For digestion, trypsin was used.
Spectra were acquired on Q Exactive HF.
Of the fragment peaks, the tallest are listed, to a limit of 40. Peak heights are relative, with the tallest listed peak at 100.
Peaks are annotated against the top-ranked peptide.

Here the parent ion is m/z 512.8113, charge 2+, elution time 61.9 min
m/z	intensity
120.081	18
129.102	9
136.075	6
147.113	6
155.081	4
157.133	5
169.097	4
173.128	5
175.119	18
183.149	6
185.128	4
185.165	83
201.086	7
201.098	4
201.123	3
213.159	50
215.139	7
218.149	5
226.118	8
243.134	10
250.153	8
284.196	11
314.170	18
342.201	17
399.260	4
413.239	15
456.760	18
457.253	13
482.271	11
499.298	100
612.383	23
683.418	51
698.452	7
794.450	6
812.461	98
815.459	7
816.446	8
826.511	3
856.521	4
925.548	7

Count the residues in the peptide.
It has 9 residues.

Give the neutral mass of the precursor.
Using (m/z − 1.00728) × 2, the mass is 1023.608 Da.

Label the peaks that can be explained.
mz,ion
175.119,y1 +R
499.298,y4 +PQV
250.153,y4(2+)
612.383,y5 +I
683.418,y6 +A
812.461,y7 +E
925.548,y8 +L
213.159,b2 +VL
342.201,b3 +E
413.239,b4 +A
482.271,y4-NH3
794.450,y7-H2O
185.165,a2
157.133,int AI-CO
185.128,int AI
201.086,int EA
215.139,int LE-CO
226.118,int PQ
243.134,int LE
314.170,int LEA

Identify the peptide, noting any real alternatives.
VLEAIPQVR
Match confidence: secure, 99%

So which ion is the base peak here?
m/z 499.298 = y4; the last 4 residues (PQVR), charge 1+.